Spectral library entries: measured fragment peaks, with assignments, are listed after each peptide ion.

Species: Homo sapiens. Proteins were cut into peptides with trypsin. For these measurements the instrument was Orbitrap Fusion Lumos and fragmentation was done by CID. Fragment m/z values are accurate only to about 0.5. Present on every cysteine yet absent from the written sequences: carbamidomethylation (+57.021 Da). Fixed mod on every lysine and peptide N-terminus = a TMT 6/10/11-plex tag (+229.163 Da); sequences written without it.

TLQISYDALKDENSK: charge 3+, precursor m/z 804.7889
(331.3,6) <b1>, (376.4,6) <y1>, (428.4,7), (444.4,5) <b2>, (458.5,6), (463.4,5) <y2>, (513.4,10), (524.9,6),
(542.5,8), (565.8,6), (572.5,9) <b3>, (577.5,6) <y3>, (590.0,8) <y6(2+)>, (591.3,6), (635.4,6), (646.5,5) <y7(2+)>,
(656.9,5), (657.8,8), (664.9,10), (673.5,29), (674.4,14), (682.2,78) <y8(2+)>, (685.5,9) <b4>, (700.7,16),
(701.7,18), (706.4,16) <y4>, (707.3,7) <y4 M+1>, (719.5,5), (725.7,5), (728.6,7), (730.1,100), (731.1,8),
(746.6,6), (749.4,6), (758.2,12), (761.3,5), (762.1,6), (766.8,10), (767.9,5), (773.3,5),
(776.7,5), (780.4,12), (783.2,10), (783.9,8), (784.8,6), (785.8,5), (786.6,39), (787.5,19),
(788.9,8), (789.9,9), (790.6,7), (791.5,5), (792.5,6), (793.2,8), (794.5,8), (796.4,35) <b10(2+)>,
(797.3,5), (799.1,6), (821.6,9), (823.6,9), (824.6,17), (843.1,17), (844.2,6), (854.2,35) <b11(2+)>,
(864.9,18) <y11(2+)>, (880.4,7), (900.7,28), (901.5,5), (915.6,10), (918.7,8), (921.2,10) <y12(2+)>, (936.1,18),
(976.2,14), (977.2,6), (985.4,13) <y13(2+)>, (986.7,18), (1019.4,6), (1020.9,10), (1035.5,9), (1041.8,17) <y14(2+)>,
(1043.6,18), (1044.5,15), (1050.6,27) <b7>, (1051.6,18) <b7 M+1>, (1079.6,5), (1087.7,26), (1088.9,6), (1092.5,12),
(1093.2,5), (1111.7,6), (1119.0,5), (1120.0,9), (1120.9,13), (1128.3,67), (1129.4,57), (1130.2,35),
(1143.4,6), (1151.8,7), (1197.3,5), (1264.7,5)
Confidence: 99%

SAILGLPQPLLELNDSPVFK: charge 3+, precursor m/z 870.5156
(376.2,21) <y1>, (377.3,9), (453.5,9), (501.4,13) <b3>, (523.5,30) <y2>, (524.4,27), (610.6,16) <b10(2+)>, (614.5,24) <b4>,
(639.4,12), (667.1,41) <b11(2+)>, (667.9,9), (678.4,12), (680.5,10), (701.6,11), (703.8,8), (719.5,70) <y4>,
(720.5,31) <y4 M+1>, (723.5,8), (731.7,19) <b12(2+)>, (748.1,9), (756.5,9) <a6>, (765.3,11), (784.6,92) <b6>, (785.6,43) <b6 M+1>,
(788.1,20) <b13(2+)>, (792.8,19), (795.7,12), (800.9,18), (801.5,12), (806.6,43) <y5>, (807.7,17) <y5 M+1>, (813.7,11),
(816.6,27), (817.7,11), (820.9,11), (824.3,10), (827.8,10), (834.1,12), (838.4,14), (839.2,40),
(841.8,10), (844.4,10), (849.7,8), (850.4,11), (852.3,21), (853.5,19), (856.7,12), (858.2,10),
(859.1,60), (862.1,8), (881.1,11), (885.8,8), (896.1,8), (902.9,17), (904.6,12), (905.5,13),
(913.4,16), (914.1,15), (921.6,22) <y6>, (922.6,14) <y6 M+1>, (923.9,11), (927.4,9), (932.4,11), (937.9,29),
(946.3,100) <b16(2+)>, (947.2,30), (949.2,12), (961.8,9), (975.5,9), (989.3,17), (991.8,8), (992.4,8),
(1009.6,54) <b8>, (1010.6,29) <b8 M+1>, (1017.6,11) <y7-H2O>, (1018.7,10), (1020.5,27), (1021.6,11), (1022.7,13), (1035.6,37) <y7>,
(1036.5,19) <y7 M+1>, (1044.5,25), (1061.9,17), (1062.8,8), (1084.5,12), (1090.8,11), (1099.2,11), (1107.6,10),
(1108.9,16), (1117.8,18) <b19(2+)>, (1134.0,22), (1148.8,8) <y8>, (1149.8,9), (1220.0,12), (1250.5,11), (1277.7,12) <y9>,
(1303.6,9), (1332.9,13) <b11>, (1333.9,10) <b11 M+1>, (1461.9,9) <b12>
Confidence: 99%

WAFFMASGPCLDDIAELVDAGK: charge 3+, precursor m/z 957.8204
(376.3,9) <y1>, (433.3,30) <y2>, (434.4,3) <y2 M+1>, (504.4,17) <y3>, (601.5,7) <y4-H2O>, (619.4,49) <y4>, (620.4,17) <y4 M+1>, (634.4,7) <b3>,
(700.5,4) <y5-H2O>, (717.6,3), (718.5,21) <y5>, (719.5,6) <y5 M+1>, (748.0,3), (755.8,3), (778.1,3), (781.6,10) <b4>,
(782.6,4) <b4 M+1>, (831.5,13) <y6>, (832.6,8) <y6 M+1>, (864.6,5), (866.4,3), (873.1,5) <y14(2+)>, (874.8,4), (880.1,5),
(893.0,3), (898.0,3), (902.0,6), (911.6,5), (912.5,17) <b5>, (913.9,11), (915.1,4), (917.3,4),
(920.8,5), (921.5,14), (922.3,4), (924.7,5), (929.2,6), (930.5,4), (931.6,5), (937.1,4),
(941.9,7), (942.8,4), (946.4,6), (947.6,3), (976.9,3), (978.4,4), (983.5,26) <b6>, (984.5,14) <b6 M+1>,
(995.4,4), (1009.7,3), (1012.2,8) <b16-H2O(2+)>, (1013.1,4), (1021.3,37) <b16(2+)>, (1031.7,10) <y8>, (1032.7,5) <y8 M+1>, (1038.7,5),
(1046.3,5) <y18(2+)>, (1058.7,4), (1064.4,3), (1068.8,9) <b17-H2O(2+)>, (1070.6,19) <b7>, (1071.5,11) <b7 M+1>, (1077.7,62) <b17(2+)>, (1078.5,20),
(1090.3,5), (1102.3,3), (1118.4,5), (1119.2,4), (1127.4,100) <b18(2+)>, (1128.2,37), (1129.4,8), (1147.4,3),
(1150.3,4), (1157.3,7), (1158.6,6), (1171.5,4), (1175.9,7), (1180.5,3), (1184.5,8), (1185.3,12),
(1211.2,6), (1212.7,4), (1220.3,45) <b20(2+)>, (1221.1,11), (1235.3,4), (1239.7,4) <b21-H2O(2+)>, (1241.6,4), (1242.5,4),
(1248.8,21) <b21(2+)>, (1249.7,7), (1271.0,4), (1298.6,4), (1369.7,3), (1385.7,7), (1386.5,3), (1390.1,3),
(1456.7,4), (1457.7,4), (1840.9,5) <b14>, (1841.8,3) <b14 M+1>
Confidence: 99%

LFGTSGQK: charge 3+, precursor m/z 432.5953
(186.1,3), (230.2,2), (243.9,5), (245.1,1), (252.7,7) <y2(2+)>, (272.9,8), (281.3,16) <y3(2+)>, (310.9,1),
(316.3,2), (322.4,1), (323.2,1), (324.9,8), (337.0,1), (350.1,3), (355.4,3), (356.0,2),
(359.3,13) <y1-NH3 or b5-H2O(2+)>, (360.2,1), (361.3,9), (363.3,2), (365.4,1), (368.3,2), (375.3,2), (376.3,34) <y1>,
(377.3,3) <y1 M+1>, (378.9,4), (387.0,1), (387.8,23) <b6-H2O(2+)>, (394.8,2), (396.1,4), (396.7,8) <b6(2+)>, (404.1,2),
(405.2,3), (406.1,5), (411.3,1), (412.0,18), (413.4,2), (414.6,8), (415.2,3), (416.4,3),
(417.3,3), (418.5,2), (420.7,100), (421.9,2), (422.6,1), (423.6,8), (426.6,52) <p-H2O(3+)>, (427.9,6),
(442.9,1), (451.7,13), (452.3,4), (459.6,4), (460.8,15) <b7(2+)>, (461.9,2), (462.7,1), (468.9,1),
(473.6,2), (478.2,2), (487.5,1), (488.5,1), (501.5,1), (504.4,11) <y2>, (505.4,2) <y2 M+1>, (519.6,4),
(523.7,2), (524.5,2), (544.3,2), (560.5,1), (561.4,6) <y3>, (562.4,2) <y3 M+1>, (571.6,1), (583.6,2),
(644.3,2), (645.5,2), (646.4,1), (648.5,12) <b4 or y4>, (649.5,2), (735.5,12) <b5>, (736.5,3) <b5 M+1>, (774.5,1),
(792.5,4) <b6>, (793.4,1) <b6 M+1>
Confidence: 98%